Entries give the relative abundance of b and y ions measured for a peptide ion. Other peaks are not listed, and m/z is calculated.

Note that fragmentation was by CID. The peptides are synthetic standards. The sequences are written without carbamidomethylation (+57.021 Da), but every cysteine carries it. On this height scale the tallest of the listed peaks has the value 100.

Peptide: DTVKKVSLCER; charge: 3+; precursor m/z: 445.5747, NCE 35
175.119 -- 9.1 (y1)
217.082 -- 14.4 (b2)
232.600 -- 2.4 (y3^2)
289.142 -- 4.9 (y4^2)
304.162 -- 9.2 (y2)
316.150 -- 1.6 (b3)
332.658 -- 3.6 (y5^2)
336.208 -- 6.5 (b6^2)
379.724 -- 2.7 (b7^2)
382.192 -- 7.1 (y6^2)
436.266 -- 6.3 (b8^2)
444.245 -- 0.1 (b4)
446.239 -- 0.6 (y7^2)
464.192 -- 66.1 (y3)
510.287 -- 55.3 (y8^2)
516.281 -- 1.5 (b9^2)
559.821 -- 100.0 (y9^2)
572.340 -- 11.5 (b5)
577.276 -- 26.3 (y4)
580.803 -- 6.3 (b10^2)
610.345 -- 3.5 (y10^2)
664.308 -- 40.0 (y5)
671.409 -- 5.7 (b6)
758.441 -- 1.2 (b7)
763.377 -- 15.9 (y6)
871.525 -- 0.6 (b8)
891.472 -- 10.3 (y7)
1019.567 -- 0.1 (y8)
1031.555 -- 0.1 (b9)

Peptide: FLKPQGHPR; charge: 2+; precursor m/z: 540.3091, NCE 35
175.119 -- 0.7 (y1)
261.160 -- 2.6 (b2)
272.172 -- 4.1 (y2)
297.659 -- 0.1 (y5^2)
336.197 -- 0.2 (b6^2)
346.185 -- 3.1 (y6^2)
389.255 -- 2.2 (b3)
409.231 -- 1.8 (y3)
410.233 -- 38.0 (y7^2)
453.253 -- 0.2 (b8^2)
466.252 -- 5.4 (y4)
466.775 -- 5.4 (y8^2)
486.307 -- 1.0 (b4)
594.311 -- 2.0 (y5)
614.366 -- 1.0 (b5)
671.388 -- 1.0 (b6)
691.363 -- 100.0 (y6)
808.446 -- 5.8 (b7)
819.458 -- 6.9 (y7)
905.499 -- 0.9 (b8)
932.542 -- 0.2 (y8)

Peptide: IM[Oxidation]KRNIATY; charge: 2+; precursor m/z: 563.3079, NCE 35
182.081 -- 12.7 (y1)
261.127 -- 7.7 (b2)
283.129 -- 47.4 (y2)
330.187 -- 1.7 (b5^2)
354.166 -- 6.1 (y3)
369.201 -- 1.1 (y6^2)
386.729 -- 11.3 (b6^2)
389.222 -- 0.9 (b3)
422.247 -- 46.1 (b7^2)
433.248 -- 8.7 (y7^2)
467.250 -- 1.8 (y4)
472.771 -- 100.0 (b8^2)
506.766 -- 23.0 (y8^2)
545.323 -- 34.1 (b4)
581.293 -- 0.9 (y5)
659.366 -- 7.6 (b5)
737.394 -- 11.5 (y6)
772.450 -- 32.6 (b6)
843.487 -- 69.2 (b7)
865.489 -- 25.8 (y7)
944.535 -- 4.1 (b8)
1012.524 -- 0.6 (y8)

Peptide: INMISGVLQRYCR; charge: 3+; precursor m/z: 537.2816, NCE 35
175.119 -- 0.4 (y1)
228.134 -- 14.0 (b2)
327.661 -- 0.7 (y4^2)
335.150 -- 0.2 (y2)
359.175 -- 10.4 (b3)
391.690 -- 1.1 (y5^2)
448.232 -- 2.1 (y6^2)
472.259 -- 4.7 (b4)
497.766 -- 0.7 (y7^2)
498.213 -- 1.6 (y3)
526.277 -- 12.9 (y8^2)
556.816 -- 0.3 (b10^2)
559.291 -- 0.8 (b5)
569.793 -- 49.4 (y9^2)
626.335 -- 50.6 (y10^2)
638.348 -- 0.2 (b11^2)
654.314 -- 0.5 (y4)
691.855 -- 100.0 (y11^2)
715.381 -- 0.5 (b7)
718.363 -- 0.2 (b12^2)
748.877 -- 27.9 (y12^2)
782.373 -- 0.1 (y5)
828.465 -- 0.5 (b8)
895.457 -- 0.1 (y6)
956.523 -- 0.2 (b9)

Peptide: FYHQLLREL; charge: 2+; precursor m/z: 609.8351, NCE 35
261.145 -- 0.6 (y2)
288.632 -- 0.1 (b4^2)
311.139 -- 1.6 (b2)
322.211 -- 0.1 (y5^2)
345.174 -- 0.1 (b5^2)
386.240 -- 0.4 (y6^2)
401.716 -- 0.2 (b6^2)
417.246 -- 16.6 (y3)
448.198 -- 16.4 (b3)
454.769 -- 100.0 (y7^2)
479.767 -- 16.3 (b7^2)
530.330 -- 20.9 (y4)
536.301 -- 7.1 (y8^2)
544.288 -- 38.3 (b8^2)
576.257 -- 8.0 (b4)
643.414 -- 28.1 (y5)
689.341 -- 9.9 (b5)
771.472 -- 37.1 (y6)
802.425 -- 10.2 (b6)
908.531 -- 14.1 (y7)
958.526 -- 3.9 (b7)
1071.595 -- 0.4 (y8)
1087.568 -- 0.8 (b8)

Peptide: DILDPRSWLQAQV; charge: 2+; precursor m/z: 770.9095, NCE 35
229.118 -- 15.4 (b2)
246.145 -- 9.8 (y2)
317.182 -- 17.7 (y3)
342.202 -- 16.0 (b3)
355.695 -- 0.6 (b6^2)
399.211 -- 0.3 (b7^2)
445.241 -- 21.5 (y4)
457.229 -- 36.8 (b4)
492.251 -- 1.1 (b8^2)
494.272 -- 0.7 (y8^2)
542.799 -- 16.7 (y9^2)
548.793 -- 2.4 (b9^2)
554.282 -- 2.0 (b5)
558.325 -- 16.2 (y5)
600.312 -- 4.9 (y10^2)
612.822 -- 46.2 (b10^2)
648.341 -- 96.2 (b11^2)
656.854 -- 93.9 (y11^2)
710.383 -- 17.8 (b6)
744.404 -- 9.2 (y6)
797.415 -- 8.5 (b7)
831.436 -- 7.4 (y7)
983.495 -- 35.5 (b8)
987.537 -- 1.9 (y8)
1084.590 -- 100.0 (y9)
1096.579 -- 76.4 (b9)
1199.617 -- 34.3 (y10)
1224.637 -- 73.2 (b10)
1295.674 -- 65.3 (b11)
1312.701 -- 5.5 (y11)
1423.733 -- 0.2 (b12)
1425.785 -- 0.6 (y12)

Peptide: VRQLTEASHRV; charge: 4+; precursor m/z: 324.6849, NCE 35
118.086 -- 0.4 (y1)
128.592 -- 0.6 (b2^2)
166.764 -- 0.1 (y4^3)
192.621 -- 4.1 (b3^2)
206.127 -- 2.9 (y3^2)
233.458 -- 0.3 (y6^3)
249.163 -- 8.3 (b4^2)
249.643 -- 8.3 (y4^2)
256.177 -- 6.5 (b2)
267.140 -- 7.9 (y7^3)
274.187 -- 4.3 (y2)
285.161 -- 23.7 (y5^2)
299.687 -- 20.9 (b5^2)
304.835 -- 6.3 (y8^3)
341.517 -- 16.9 (b9^3)
347.521 -- 2.8 (y9^3)
349.683 -- 27.6 (y6^2)
364.208 -- 1.0 (b6^2)
384.235 -- 20.9 (b3)
393.551 -- 65.7 (b10^3)
399.555 -- 18.5 (y10^3)
399.727 -- 18.5 (b7^2)
400.206 -- 100.0 (y7^2)
411.246 -- 4.2 (y3)
456.749 -- 9.3 (y8^2)
497.319 -- 4.4 (b4)
498.278 -- 4.6 (y4)
511.773 -- 1.2 (b9^2)
569.315 -- 4.5 (y5)
598.367 -- 0.3 (b5)
698.358 -- 0.1 (y6)